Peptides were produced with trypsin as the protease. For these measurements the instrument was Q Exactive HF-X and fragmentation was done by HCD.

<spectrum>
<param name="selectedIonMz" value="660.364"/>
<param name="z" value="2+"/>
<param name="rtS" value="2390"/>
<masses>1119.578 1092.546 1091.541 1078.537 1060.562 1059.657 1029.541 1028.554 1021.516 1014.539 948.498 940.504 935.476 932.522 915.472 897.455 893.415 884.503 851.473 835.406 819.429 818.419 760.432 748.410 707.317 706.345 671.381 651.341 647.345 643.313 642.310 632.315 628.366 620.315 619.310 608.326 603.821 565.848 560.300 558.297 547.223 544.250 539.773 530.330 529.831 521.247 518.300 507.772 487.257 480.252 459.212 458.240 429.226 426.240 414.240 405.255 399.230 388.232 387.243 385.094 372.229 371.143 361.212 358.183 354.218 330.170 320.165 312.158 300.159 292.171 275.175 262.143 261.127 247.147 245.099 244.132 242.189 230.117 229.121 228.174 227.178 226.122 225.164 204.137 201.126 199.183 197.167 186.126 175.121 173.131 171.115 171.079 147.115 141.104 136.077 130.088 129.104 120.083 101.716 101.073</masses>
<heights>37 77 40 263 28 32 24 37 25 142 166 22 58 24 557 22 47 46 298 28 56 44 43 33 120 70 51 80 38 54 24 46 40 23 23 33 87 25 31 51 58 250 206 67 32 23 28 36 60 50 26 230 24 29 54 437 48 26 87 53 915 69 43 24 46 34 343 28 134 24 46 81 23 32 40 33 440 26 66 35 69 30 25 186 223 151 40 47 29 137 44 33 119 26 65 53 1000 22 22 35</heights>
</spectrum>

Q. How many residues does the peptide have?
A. Residues: 12.

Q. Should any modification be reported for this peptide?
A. Yes, oxidation on M5.

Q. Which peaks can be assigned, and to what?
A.
y1 +K	147.115
y2 +G	204.137
y3 +A	275.175
y4 +P	372.229
y5 +D	487.257
y6 +A	558.297
y7 +L	671.381
y8 +M[+15.9949]	818.419
y9 +P	915.472
y9(2+)	458.240
y10 +Y	1078.537
y10(2+)	539.773
y11(2+) +K	603.821
b2 +IK	242.189
b3 +Y	405.255
b8	948.498
y1-H2O	129.104
y1-NH3	130.088
y2-H2O	186.126
y4-H2O	354.218
y9-CH4SO	851.473
y9-H2O	897.455
y9-CH4SO(2+)	426.240
y10-CH4SO	1014.539
y10-CH4SO(2+)	507.772
b2-NH3	225.164
b3-H2O	387.243
b3-NH3	388.232
b5-NH3	632.315
b8-CH4SO	884.503
parent-CH4SO(2+)	628.366
int(PAG)	226.122
int(PM[+15.9949])	245.099
int(YP)	261.127
int(KY)	292.171
int(LAD)	300.159
int(PM[+15.9949]L)	358.183
int(PM[+15.9949]LA)	429.226
int(YPM[+15.9949]L)	521.247
int(PM[+15.9949]LAD)	544.250
imm. Y	136.077

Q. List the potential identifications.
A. IKYPM[+15.9949]LADPAGK, probability 99%
Probably mixed in: QMQLLSGGEQTK/2 at m/z 660.34, with y6 619.310, y7 706.345, y8 819.429, y9 932.522